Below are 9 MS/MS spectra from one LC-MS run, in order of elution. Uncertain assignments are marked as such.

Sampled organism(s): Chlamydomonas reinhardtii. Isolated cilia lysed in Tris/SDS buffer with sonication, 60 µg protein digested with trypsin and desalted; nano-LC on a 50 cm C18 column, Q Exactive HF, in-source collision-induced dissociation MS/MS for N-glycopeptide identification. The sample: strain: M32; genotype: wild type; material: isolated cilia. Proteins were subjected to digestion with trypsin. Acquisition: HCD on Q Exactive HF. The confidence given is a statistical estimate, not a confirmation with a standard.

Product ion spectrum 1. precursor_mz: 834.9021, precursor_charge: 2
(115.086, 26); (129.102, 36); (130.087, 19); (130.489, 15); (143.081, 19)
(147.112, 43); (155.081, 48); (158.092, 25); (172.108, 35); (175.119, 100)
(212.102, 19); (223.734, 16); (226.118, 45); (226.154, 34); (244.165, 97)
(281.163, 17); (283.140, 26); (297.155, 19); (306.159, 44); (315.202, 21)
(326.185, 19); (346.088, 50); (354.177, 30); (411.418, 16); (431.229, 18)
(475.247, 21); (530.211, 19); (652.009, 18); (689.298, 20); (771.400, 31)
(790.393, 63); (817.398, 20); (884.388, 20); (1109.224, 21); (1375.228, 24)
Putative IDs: no reliable match

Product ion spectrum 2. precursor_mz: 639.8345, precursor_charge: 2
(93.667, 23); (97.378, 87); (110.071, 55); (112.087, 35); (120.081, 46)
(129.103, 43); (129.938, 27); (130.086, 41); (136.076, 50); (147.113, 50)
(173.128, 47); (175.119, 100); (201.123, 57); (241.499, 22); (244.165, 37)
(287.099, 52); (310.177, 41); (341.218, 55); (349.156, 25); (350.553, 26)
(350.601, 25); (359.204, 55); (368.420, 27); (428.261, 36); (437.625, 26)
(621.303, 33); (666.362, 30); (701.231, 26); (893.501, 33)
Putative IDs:
#1 DGGGVGAVAVHPSR 0.75
#2 none of these 0.25
Fragment assignments: 110.071 (immonium H), 112.087 (immonium R-17), 175.119 (y1), 287.099 (b4), 341.218 (int AVAV), 359.204 (y3), 666.362 (y6), 893.501 (y9)

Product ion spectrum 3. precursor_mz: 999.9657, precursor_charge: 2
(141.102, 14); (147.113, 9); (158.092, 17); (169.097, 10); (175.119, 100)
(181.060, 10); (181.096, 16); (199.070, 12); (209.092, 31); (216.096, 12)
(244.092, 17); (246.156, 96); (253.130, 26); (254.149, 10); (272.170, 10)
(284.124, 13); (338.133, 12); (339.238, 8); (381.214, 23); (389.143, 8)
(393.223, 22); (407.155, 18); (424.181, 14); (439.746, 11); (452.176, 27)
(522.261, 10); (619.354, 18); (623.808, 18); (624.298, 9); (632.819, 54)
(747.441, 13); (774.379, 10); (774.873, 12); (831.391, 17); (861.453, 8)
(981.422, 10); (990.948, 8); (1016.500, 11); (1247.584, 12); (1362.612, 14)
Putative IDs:
#1 (-17.03)-QPENPADQEESLREAFR 0.90
From protein: EF-hand domain-containing protein (CHLRE_03g178350v5, A0A2K3DXK0)
Fragment assignments: 141.102 (int PA-28), 158.092 (y1-17), 169.097 (int PA), 175.119 (y1), 181.096 (a2), 209.092 (b2), 216.096 (int EN-28), 244.092 (int EN), 284.124 (int PAD), 338.133 (b3), 393.223 (y3), 424.181 (a4), 452.176 (b4), 522.261 (y4), 623.808 (y10-18(2+)), 624.298 (y10-17(2+)), 632.819 (y10(2+)), 774.379 (y13(2+)), 831.391 (y14(2+)), 861.453 (y7-17), 990.948 (precursor-18(2+)), 1247.584 (y10-17), 1362.612 (y11-17)

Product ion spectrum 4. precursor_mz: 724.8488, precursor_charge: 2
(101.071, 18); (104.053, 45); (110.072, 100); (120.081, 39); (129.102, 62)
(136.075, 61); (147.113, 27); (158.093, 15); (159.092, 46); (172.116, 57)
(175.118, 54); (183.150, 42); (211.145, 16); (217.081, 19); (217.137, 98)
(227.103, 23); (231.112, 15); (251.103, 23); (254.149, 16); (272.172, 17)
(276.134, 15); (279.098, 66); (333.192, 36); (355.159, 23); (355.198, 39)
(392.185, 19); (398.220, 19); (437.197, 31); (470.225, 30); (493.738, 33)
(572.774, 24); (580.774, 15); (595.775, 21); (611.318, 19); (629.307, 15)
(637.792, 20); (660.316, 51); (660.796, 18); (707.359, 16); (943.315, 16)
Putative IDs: not identified

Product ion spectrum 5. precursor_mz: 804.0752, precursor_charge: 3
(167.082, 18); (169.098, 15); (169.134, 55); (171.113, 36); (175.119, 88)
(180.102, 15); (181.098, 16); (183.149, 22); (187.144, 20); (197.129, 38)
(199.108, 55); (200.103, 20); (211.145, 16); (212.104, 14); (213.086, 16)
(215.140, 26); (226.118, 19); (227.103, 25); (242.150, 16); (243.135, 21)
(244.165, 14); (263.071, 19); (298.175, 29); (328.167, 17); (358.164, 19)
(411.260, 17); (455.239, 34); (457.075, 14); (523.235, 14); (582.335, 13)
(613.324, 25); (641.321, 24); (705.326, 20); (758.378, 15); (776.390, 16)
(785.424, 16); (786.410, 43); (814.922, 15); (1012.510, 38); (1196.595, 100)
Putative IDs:
#1 TPVMAQLETKDPSPESFIYTR 0.90
From protein: EF-hand domain-containing protein (CHLRE_10g466650v5, A8I1S7)
Fragment assignments: 171.113 (a2), 175.119 (y1), 181.098 (b2-18), 199.108 (b2), 298.175 (b3), 328.167 (int PVM), 786.410 (y6), 1012.510 (y8), 1196.595 (y10)

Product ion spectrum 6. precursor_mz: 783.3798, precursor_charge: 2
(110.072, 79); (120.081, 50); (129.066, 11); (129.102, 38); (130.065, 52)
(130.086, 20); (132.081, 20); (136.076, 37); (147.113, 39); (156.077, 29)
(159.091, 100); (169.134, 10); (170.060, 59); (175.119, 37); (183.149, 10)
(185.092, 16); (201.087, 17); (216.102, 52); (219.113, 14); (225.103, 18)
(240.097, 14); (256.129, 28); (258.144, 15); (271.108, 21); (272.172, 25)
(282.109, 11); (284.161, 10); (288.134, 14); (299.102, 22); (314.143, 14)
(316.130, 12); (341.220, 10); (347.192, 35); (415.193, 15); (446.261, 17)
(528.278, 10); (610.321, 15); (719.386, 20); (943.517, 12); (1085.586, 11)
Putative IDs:
#1 WEQDTFAELVAEK 0.85
#2 none of these 0.15
Fragment assignments: 120.081 (immonium F), 129.102 (y1-18), 130.086 (y1-17), 147.113 (y1), 159.091 (immonium W), 258.144 (y2-18), 288.134 (a2), 316.130 (b2), 347.192 (y3), 446.261 (y4)

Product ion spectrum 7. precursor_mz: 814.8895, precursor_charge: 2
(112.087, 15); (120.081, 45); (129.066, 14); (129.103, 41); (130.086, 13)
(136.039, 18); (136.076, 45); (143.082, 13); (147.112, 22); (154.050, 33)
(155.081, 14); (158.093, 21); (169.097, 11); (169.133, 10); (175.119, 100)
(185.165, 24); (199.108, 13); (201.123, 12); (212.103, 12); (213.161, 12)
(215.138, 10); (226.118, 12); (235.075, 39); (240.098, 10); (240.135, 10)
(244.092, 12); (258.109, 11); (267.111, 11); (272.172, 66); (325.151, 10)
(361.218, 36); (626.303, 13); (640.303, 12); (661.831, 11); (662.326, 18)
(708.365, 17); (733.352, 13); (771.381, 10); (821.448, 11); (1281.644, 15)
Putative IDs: unknown

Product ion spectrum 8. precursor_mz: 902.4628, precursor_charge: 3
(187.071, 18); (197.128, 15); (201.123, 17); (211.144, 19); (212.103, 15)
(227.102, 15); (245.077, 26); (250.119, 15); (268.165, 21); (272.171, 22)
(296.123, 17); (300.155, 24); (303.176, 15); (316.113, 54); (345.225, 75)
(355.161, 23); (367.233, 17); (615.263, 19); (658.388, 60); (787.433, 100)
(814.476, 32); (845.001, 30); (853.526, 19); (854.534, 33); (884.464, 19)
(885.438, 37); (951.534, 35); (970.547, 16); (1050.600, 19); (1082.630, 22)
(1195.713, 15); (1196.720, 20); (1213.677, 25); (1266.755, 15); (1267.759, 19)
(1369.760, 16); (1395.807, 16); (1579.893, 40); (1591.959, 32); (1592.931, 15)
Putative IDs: none found

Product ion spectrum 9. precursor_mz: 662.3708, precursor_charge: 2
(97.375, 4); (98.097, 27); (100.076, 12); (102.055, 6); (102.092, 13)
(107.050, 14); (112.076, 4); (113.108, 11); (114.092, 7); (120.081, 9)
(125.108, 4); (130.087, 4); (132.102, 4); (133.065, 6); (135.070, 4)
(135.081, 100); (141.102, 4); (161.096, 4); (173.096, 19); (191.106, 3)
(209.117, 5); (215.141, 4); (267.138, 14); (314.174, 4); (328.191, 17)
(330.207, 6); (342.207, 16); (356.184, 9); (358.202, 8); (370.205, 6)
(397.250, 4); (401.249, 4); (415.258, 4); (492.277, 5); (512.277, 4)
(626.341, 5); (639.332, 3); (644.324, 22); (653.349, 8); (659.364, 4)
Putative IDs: unassigned